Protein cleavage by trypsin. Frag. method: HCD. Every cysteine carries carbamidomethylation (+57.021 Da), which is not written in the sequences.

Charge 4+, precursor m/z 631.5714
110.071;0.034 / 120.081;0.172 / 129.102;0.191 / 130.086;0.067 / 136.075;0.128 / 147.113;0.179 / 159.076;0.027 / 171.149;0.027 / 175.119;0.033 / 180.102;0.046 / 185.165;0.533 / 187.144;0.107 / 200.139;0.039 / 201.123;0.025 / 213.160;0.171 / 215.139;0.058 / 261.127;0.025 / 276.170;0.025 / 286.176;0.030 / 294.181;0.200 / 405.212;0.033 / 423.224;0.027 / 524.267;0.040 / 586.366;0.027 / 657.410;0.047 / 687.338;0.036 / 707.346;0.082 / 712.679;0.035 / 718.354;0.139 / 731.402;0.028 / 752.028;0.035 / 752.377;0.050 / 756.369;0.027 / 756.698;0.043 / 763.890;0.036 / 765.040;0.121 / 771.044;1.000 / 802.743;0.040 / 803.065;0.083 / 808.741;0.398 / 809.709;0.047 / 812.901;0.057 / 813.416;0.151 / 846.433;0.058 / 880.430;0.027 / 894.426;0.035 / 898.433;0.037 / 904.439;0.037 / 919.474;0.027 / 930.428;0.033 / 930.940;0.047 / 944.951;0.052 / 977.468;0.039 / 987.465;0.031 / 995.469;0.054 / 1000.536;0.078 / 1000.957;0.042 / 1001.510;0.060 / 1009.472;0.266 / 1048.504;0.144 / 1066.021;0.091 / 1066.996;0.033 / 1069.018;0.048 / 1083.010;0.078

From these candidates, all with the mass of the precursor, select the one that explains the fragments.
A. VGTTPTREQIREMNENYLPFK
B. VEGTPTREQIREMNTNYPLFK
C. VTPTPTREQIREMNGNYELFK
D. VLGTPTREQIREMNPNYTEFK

Answer: D
Match counts for b and y ions: 3 for A, 4 for B, 5 for C and 12 for D.

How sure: confident
Identified fragments:
m/z 771.044: y19³⁺
m/z 185.165: a2
m/z 808.741: y20³⁺
m/z 294.181: y2
m/z 129.102: y1-H2O
m/z 147.113: y1
m/z 120.081: imm(F)
m/z 213.160: b2
m/z 813.416: b14²⁺
m/z 718.354: y17³⁺
m/z 136.075: imm(Y)
m/z 130.086: y1-NH3
m/z 524.267: y4
m/z 898.433: y7
m/z 687.338: y5
m/z 752.028: y18³⁺
m/z 405.212: y3-H2O
m/z 880.430: y7-H2O
m/z 159.076: internal GT
m/z 423.224: y3
m/z 276.170: y2-H2O